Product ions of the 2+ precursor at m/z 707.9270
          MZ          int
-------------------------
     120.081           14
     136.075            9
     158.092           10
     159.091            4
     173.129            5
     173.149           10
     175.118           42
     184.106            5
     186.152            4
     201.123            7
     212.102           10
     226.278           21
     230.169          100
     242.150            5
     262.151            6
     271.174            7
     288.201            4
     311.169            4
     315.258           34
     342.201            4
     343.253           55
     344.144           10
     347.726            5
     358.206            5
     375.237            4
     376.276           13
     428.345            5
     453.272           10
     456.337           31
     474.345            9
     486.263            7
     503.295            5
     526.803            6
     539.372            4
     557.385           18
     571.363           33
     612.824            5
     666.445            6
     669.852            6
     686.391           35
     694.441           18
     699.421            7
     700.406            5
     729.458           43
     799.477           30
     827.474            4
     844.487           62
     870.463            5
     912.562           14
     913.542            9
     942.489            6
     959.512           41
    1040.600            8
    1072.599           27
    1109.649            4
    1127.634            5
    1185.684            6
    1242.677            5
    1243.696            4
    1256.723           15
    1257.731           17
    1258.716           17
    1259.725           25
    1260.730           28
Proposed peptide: [+229.1629]-IIN[+0.9840]DLLQSLR (almost certain)
Modifications: a TMT 6/10/11-plex tag on the N-terminus and deamidation on N3 | Formula: C60[13C]4H112N15[15N]O19 | Error: +0.0 ppm | Matched intensity: 67% | From protein: Far upstream element-binding protein 2 (KHSRP, Q92945) | Protein positions: 385-394 | Order taken from the database: none
Marked peaks: 158.09 (y1-NH3) | 173.13 (SL-CO internal) | 175.12 (y1) | 201.12 (SL internal) | 230.17 (intact tag) | 242.15 (LQ internal) | 271.17 (y2-NH3) | 288.20 (y2) | 315.26 (a1) | 342.20 (DLL internal) | 343.25 (b1) | 344.14 (IN[+0.9840]D internal) | 358.21 (y3-NH3) | 375.24 (y3) | 428.35 (a2) | 456.34 (b2) | 486.26 (y4-NH3) | 503.30 (y4) | 571.36 (b3) | 686.39 (b4) | 699.42 (p-NH3^2+) | 729.46 (y6) | 799.48 (b5) | 844.49 (y7) | 912.56 (b6) | 942.49 (y8-NH3) | 959.51 (y8) | 1040.60 (b7) | 1072.60 (y9) | 1109.65 (b8-H2O) | 1127.63 (b8)

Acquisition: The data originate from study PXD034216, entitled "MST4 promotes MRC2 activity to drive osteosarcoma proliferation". The sample derives from Homo sapiens. Digestion of the proteins employed trypsin. The spectra come from Orbitrap Fusion, and fragmentation was by HCD.